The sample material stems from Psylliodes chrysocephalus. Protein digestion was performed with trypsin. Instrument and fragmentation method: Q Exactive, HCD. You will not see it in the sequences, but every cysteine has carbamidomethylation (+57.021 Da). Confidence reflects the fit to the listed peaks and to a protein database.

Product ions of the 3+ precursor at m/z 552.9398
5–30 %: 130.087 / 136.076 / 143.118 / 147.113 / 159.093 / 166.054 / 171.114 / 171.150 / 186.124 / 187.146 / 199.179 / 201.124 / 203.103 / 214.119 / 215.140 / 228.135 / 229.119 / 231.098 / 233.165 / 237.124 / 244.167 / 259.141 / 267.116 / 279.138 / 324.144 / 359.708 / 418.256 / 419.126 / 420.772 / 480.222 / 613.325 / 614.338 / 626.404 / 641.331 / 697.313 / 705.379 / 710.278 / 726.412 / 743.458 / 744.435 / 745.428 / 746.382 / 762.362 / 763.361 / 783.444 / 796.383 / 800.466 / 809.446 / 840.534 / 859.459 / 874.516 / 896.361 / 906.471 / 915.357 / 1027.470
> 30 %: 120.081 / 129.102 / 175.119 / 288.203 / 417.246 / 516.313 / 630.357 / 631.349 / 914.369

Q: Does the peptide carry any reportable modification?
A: None.

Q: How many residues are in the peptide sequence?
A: Residues: 13.

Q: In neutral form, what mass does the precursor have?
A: 1655.798 Da, the result of (m/z minus 1.00728) times 3.

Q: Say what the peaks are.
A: 175.12 y1 +R; 288.20 y2 +I; 417.25 y3 +E; 516.31 y4 +V; 630.36 y5 +N; 800.47 y7 +GL; 710.28 b5; 914.37 b7 +FG; 613.33 y5-NH3; 726.41 y6-NH3; 896.36 b7-H2O; 143.12 GL-CO internal; 171.11 GL internal; 186.12 NV-CO internal; 201.12 VE-CO internal; 214.12 NV internal; 228.14 LN internal; 229.12 VE internal; 419.13 CEE internal; 120.08 Imm-F; 136.08 Imm-Y

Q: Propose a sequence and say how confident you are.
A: KYCEEFGLNVEIR
P(correct): 99%

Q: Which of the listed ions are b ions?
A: b5 and b7.

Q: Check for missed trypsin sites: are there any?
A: 1, namely after K1.

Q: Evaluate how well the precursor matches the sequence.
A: Theoretical m/z 552.9399; mass error -0.1 ppm.